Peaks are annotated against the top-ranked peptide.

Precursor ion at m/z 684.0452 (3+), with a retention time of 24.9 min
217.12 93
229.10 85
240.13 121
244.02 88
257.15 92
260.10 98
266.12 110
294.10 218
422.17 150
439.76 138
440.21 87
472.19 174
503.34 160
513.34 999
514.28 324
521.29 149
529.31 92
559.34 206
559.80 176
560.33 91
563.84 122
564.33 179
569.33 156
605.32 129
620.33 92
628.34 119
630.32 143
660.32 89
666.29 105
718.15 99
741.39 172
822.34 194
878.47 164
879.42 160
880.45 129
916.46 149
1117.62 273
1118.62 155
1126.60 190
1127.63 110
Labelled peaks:
- y4, 513.34
- y4++, 257.15
- y5 +D, 628.34
- y6 +L, 741.39
- y7 +H, 878.47
- y7++, 439.76
- y10 +PAA, 1117.62
- y10++, 559.34
- b2 +(+27.99)-HQ, 294.10
- b3 +K, 422.17
- b4 +V, 521.29
- b5 +V, 620.33
- b4-H2O, 503.34
- b8-NH3, 916.46
- a2, 266.12
- y4 iso1, 514.28
- y10 iso1, 1118.62
What it could be:
1) (+27.99)-HQKVVEIAPAAHLDPQLR, 75%
2) HQK(+27.99)VVEIAPAAHLDPQLR, 10%
The peaks do not settle the modification site.
From protein: Pyruvate carboxylase, mitochondrial (PC, P11498); Species: Homo sapiens

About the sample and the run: The material is from Homo sapiens. Streptavidin-agarose affinity purification of biotinylated proteins from one 15 cm dish; on-bead tryptic digestion; LC-MS/MS on LTQ Orbitrap with 45 or 60 min gradients; MaxQuant analysis. The sample: strain: HEK293A; material: cells; genotype: co-transfected NTD-RRP1B and CTD-PP1g split TurboID; treatment: biotin labeling; time: 4 h biotin labeling; extract: streptavidin affinity purification, on-bead digestion. Enzymatic digestion was performed using trypsin. How were the spectra acquired? On LTQ Orbitrap, using HCD. Fragment masses are of low resolution, good to about 0.5 m/z.